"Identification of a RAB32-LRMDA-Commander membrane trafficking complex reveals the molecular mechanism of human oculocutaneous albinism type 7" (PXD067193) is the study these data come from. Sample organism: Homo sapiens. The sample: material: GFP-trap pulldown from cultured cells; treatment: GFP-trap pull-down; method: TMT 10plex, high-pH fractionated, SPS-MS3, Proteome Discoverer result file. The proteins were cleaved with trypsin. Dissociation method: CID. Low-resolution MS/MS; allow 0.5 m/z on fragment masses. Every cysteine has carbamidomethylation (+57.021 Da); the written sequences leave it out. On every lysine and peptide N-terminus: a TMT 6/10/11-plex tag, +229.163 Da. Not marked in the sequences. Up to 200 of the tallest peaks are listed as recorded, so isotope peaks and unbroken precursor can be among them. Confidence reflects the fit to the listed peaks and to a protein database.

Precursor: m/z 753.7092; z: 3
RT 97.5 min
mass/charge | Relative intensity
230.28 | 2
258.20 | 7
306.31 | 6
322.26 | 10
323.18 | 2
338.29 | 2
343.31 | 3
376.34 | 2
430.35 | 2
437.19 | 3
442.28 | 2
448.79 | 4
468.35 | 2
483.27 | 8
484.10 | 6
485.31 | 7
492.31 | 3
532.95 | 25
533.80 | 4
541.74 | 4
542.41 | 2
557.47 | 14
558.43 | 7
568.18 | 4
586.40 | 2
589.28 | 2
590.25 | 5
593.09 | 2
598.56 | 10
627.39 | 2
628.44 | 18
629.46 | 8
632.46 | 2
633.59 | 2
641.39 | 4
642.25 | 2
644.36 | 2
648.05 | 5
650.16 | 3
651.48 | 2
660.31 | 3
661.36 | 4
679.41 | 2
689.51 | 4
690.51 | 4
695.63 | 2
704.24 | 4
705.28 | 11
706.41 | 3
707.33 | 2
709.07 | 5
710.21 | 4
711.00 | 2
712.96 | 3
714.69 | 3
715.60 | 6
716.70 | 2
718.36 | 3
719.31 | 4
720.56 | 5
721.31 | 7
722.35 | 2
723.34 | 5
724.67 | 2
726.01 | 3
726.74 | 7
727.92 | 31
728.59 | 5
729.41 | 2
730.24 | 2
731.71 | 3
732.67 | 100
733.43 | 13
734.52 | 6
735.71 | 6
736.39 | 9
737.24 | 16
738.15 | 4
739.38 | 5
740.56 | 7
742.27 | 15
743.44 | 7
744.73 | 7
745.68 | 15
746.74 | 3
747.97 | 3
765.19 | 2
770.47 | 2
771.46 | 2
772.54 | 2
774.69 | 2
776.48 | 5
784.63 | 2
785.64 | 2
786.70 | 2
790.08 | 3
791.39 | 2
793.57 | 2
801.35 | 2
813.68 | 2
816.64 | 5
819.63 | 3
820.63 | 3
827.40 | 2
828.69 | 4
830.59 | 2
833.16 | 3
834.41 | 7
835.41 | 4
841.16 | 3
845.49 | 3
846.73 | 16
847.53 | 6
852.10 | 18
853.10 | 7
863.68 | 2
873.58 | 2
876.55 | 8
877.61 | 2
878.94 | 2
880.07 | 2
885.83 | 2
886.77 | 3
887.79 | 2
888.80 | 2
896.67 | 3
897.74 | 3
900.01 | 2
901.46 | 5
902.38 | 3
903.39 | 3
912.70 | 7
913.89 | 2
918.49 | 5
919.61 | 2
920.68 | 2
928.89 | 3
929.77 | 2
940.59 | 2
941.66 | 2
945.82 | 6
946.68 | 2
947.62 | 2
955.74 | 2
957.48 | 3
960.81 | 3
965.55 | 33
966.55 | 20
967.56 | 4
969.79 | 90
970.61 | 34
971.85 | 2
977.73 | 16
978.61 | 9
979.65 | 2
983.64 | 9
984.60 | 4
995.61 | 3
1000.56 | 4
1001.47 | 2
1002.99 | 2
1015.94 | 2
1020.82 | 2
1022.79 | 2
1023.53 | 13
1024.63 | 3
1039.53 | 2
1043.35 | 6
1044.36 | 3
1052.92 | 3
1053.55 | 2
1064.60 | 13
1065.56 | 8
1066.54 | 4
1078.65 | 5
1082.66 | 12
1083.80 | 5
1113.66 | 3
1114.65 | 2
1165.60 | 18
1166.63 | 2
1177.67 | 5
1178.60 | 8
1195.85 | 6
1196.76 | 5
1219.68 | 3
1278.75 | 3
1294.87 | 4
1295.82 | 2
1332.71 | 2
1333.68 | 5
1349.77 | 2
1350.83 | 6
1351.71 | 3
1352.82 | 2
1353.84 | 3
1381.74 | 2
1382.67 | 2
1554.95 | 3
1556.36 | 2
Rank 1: VLDAPGGGSVLVMEHMDM[Oxidation]R [likely]; or VLDAPGGGSVLVMEHM[Oxidation]DMR [unlikely]
From protein: Ketosamine-3-kinase (FN3KRP, Q9HA64)
Residues: 76-94
Precursor neutral mass: 2258.106 Da
Fragment ions for the first candidate:
m/z 322.26: y2
m/z 437.19: y3
m/z 705.28: y5
m/z 834.41: y6
m/z 965.55: y7
m/z 1064.60: y8
m/z 1177.67: y9
m/z 852.10: y16++
m/z 557.47: b3
m/z 628.44: b4
m/z 896.67: b8
m/z 983.64: b9
m/z 1082.66: b10
m/z 1195.85: b11
m/z 598.56: b11++
m/z 1294.87: b12
m/z 1554.95: b14
m/z 846.73: b15++
m/z 969.79: b17++
m/z 483.27: y7++ or b9-H2O++
m/z 532.95: y8++ or b10-H2O++
m/z 558.43: b3 isotope
m/z 629.46: b4 isotope
m/z 706.41: y5 isotope
m/z 835.41: y6 isotope
m/z 966.55: y7 isotope
m/z 984.60: b9 isotope
m/z 1065.56: y8 isotope
m/z 1083.80: b10 isotope
m/z 1196.76: b11 isotope
m/z 1295.82: b12 isotope